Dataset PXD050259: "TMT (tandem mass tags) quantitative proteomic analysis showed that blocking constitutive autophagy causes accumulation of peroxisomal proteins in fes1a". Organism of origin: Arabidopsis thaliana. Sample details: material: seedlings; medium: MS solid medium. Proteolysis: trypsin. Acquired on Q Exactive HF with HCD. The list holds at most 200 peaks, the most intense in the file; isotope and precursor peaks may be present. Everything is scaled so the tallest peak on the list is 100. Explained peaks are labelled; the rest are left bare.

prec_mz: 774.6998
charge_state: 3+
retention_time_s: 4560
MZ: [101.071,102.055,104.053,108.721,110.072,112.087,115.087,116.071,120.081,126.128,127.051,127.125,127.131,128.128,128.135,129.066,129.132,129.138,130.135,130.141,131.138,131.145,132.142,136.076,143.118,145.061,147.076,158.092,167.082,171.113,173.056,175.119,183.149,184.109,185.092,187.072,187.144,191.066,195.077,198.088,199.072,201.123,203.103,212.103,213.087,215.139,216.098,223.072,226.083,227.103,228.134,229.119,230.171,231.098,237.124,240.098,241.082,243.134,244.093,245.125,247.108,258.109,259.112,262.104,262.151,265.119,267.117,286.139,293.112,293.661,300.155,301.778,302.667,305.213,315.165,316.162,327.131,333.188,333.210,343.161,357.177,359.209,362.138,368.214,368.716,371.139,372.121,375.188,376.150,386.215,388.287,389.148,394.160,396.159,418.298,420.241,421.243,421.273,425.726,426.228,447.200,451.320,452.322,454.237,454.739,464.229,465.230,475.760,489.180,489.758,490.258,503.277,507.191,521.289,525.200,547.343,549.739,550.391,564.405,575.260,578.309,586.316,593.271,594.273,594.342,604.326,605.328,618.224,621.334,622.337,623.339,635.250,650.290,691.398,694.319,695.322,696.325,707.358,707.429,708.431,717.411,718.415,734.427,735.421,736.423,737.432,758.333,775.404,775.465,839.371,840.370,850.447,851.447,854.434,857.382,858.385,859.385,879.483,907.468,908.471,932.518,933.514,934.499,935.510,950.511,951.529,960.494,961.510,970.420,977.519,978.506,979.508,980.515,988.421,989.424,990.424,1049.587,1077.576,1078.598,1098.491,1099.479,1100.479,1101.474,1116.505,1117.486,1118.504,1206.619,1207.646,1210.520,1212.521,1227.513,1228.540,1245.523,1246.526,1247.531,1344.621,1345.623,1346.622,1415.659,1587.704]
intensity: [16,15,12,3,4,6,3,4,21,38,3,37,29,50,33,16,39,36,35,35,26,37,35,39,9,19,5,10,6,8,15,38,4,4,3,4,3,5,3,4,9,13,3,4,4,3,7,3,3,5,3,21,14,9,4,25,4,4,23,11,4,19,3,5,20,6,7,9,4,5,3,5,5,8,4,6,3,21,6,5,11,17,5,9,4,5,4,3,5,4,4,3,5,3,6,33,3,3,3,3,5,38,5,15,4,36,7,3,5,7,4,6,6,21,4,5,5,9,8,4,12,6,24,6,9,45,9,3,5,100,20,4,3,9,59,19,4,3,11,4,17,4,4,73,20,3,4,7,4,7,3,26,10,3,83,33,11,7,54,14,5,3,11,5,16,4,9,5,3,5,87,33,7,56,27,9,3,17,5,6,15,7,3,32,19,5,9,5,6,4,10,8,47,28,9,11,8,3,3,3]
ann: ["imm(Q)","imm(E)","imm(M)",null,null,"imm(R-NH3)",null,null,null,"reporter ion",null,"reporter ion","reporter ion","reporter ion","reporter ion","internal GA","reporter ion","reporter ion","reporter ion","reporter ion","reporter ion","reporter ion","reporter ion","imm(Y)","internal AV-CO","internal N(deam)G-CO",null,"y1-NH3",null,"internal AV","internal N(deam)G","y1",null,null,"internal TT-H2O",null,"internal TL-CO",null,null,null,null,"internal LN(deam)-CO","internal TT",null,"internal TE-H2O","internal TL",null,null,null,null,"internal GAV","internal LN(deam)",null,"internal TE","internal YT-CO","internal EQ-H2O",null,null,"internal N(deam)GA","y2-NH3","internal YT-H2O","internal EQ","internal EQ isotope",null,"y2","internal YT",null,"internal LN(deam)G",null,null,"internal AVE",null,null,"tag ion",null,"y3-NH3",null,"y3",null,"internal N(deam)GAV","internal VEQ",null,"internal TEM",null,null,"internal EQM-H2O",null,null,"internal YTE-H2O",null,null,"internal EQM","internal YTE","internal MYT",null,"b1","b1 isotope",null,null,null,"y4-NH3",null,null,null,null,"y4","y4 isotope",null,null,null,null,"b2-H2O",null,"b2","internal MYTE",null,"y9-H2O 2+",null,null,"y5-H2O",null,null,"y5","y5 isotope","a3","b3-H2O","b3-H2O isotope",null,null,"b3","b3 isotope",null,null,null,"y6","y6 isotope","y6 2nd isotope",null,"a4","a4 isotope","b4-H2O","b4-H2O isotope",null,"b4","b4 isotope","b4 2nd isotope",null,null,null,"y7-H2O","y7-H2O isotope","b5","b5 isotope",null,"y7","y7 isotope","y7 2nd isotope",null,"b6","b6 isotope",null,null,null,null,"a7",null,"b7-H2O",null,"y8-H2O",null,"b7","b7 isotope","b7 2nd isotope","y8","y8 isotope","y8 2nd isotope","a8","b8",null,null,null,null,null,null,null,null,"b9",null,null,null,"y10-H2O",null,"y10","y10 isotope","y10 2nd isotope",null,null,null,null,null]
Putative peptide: (tmtpro)-DTTLN(deam)GAVEQMYTEMASR
How sure: 99%
Mods: a TMTpro tag on the N-terminus and deamidation on N5
Precursor mass error: -2.8 ppm
Share of listed intensity explained: 78%
Neutral mass: 2321.078 Da
Residues whose order the peaks leave open: none